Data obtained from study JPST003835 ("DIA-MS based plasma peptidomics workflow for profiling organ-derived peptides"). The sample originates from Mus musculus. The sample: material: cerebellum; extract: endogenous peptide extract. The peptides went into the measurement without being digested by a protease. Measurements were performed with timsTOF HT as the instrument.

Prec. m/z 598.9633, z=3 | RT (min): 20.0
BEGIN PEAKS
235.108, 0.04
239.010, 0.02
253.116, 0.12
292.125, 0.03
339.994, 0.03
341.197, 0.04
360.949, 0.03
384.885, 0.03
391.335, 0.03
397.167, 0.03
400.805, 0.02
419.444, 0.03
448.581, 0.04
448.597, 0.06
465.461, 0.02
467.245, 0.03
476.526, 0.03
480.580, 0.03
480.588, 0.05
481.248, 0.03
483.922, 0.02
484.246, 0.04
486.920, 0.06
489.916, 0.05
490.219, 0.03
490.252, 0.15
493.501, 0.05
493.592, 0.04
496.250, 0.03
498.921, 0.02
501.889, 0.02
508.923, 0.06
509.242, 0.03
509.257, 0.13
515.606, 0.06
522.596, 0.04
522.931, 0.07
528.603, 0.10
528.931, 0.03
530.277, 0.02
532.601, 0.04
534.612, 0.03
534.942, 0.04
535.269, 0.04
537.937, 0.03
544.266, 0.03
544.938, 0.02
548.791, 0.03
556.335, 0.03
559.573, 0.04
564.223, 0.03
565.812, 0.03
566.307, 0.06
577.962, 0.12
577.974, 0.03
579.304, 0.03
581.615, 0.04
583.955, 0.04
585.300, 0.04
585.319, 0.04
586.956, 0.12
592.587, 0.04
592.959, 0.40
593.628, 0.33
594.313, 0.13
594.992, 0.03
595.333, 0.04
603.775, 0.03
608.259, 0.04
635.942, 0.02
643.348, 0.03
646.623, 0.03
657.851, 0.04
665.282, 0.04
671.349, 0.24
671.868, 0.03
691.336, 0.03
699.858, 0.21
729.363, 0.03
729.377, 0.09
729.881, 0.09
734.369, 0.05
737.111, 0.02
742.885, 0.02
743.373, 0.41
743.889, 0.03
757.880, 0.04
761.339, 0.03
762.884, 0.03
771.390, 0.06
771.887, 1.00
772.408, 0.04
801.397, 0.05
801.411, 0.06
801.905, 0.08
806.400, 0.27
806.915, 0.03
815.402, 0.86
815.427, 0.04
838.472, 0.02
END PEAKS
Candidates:
1. GDSSRLSARLSGPGGSGSF	90%
Mods: none | Molecular formula: C73H119N25O28 | Theoretical neutral mass: 1793.8656 Da | Intensity explained: 51% | Backbone bonds with an ion: 7 of 18 | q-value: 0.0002 | From protein: Alpha-internexin (Ina, P46660) | Residues whose order the peaks leave open: G1-S11, P13-G14
Matched peaks: 235.108 = y2-18, 253.116 = y2, 292.125 = y3-18, 397.167 = y4, 585.300 = b12-18(2+), 592.959 = parent-18(3+), 594.313 = b12(2+), 608.259 = y7, 665.282 = y8, 671.349 = b14(2+), 691.336 = b15-17(2+), 699.858 = b15(2+), 734.369 = b16-18(2+), 743.373 = b16(2+), 762.884 = b17-18(2+), 771.887 = b17(2+), 806.400 = b18-18(2+), 815.402 = b18(2+)